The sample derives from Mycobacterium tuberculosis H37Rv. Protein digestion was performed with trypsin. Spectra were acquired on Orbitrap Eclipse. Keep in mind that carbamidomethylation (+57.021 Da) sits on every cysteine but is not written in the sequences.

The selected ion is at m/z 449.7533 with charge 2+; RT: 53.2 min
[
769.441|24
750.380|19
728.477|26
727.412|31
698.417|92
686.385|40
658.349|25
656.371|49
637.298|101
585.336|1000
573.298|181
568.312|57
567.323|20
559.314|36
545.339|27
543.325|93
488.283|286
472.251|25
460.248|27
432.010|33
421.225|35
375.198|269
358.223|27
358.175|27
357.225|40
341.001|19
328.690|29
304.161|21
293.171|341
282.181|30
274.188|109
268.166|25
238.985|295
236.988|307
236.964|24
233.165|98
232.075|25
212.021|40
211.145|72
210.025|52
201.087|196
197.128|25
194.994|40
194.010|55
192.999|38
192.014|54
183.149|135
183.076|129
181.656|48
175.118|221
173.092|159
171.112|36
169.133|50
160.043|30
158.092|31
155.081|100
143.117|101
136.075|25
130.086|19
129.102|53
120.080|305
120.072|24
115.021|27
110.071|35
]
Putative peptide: EALPLAER, confident
Mods: none; Calculated monoisotopic mass: 897.4920 Da; Backbone bonds with an ion: 6 of 7; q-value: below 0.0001; From protein: Uncharacterized protein (Rv0613c, I6Y897); Species: Mycobacterium tuberculosis; Residues the ladder does not order: E1-A2
Annotated peaks: [(175.118, "y1 +R"), (304.161, "y2 +E"), (375.198, "y3 +A"), (488.283, "y4 +L"), (585.336, "y5 +P"), (293.171, "y5(2+)"), (698.417, "y6 +L"), (201.087, "b2 +EA"), (158.092, "y1-NH3"), (358.175, "y3-NH3"), (567.323, "y5-H2O"), (568.312, "y5-NH3"), (183.076, "b2-H2O"), (173.092, "a2"), (183.149, "int. LP-CO"), (211.145, "int. LP"), (282.181, "int. ALP")]